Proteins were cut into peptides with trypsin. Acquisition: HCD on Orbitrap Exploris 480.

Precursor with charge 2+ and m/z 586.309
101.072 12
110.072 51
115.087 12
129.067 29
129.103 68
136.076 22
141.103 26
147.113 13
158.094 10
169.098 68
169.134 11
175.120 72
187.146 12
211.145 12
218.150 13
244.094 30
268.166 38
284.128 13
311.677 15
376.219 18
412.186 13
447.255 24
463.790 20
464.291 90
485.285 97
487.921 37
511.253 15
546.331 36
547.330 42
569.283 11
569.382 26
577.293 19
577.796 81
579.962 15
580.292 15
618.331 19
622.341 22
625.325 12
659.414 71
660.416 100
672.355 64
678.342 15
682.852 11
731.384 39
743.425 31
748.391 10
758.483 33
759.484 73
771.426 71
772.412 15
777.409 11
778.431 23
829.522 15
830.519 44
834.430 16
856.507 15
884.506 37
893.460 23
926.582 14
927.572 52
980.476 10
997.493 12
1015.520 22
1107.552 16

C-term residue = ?
Arginine (R)

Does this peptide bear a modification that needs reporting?
Negative.

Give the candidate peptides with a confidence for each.
RYNLMVGYR, probability 99%

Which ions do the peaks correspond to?
* 136.076 = imm Y
* 158.094 = y1-NH3
* 175.120 = y1
* 577.293 = precursor-H2O++
* 577.796 = precursor-NH3++
* 625.325 = y5
* 678.342 = b5
* 777.409 = b6
* 834.430 = b7
* 980.476 = b8-NH3
* 997.493 = b8
* 1015.520 = y8
Looks chimeric with: AGDPAVLVASAAK, charge 2, m/z 585.33; its peaks: b2 129.067, y1 147.113, y2 218.150, b3 244.094, y4 376.219, b5 412.186, y5 447.255, b6 511.253, y7 659.414, y8 758.483, y9 829.522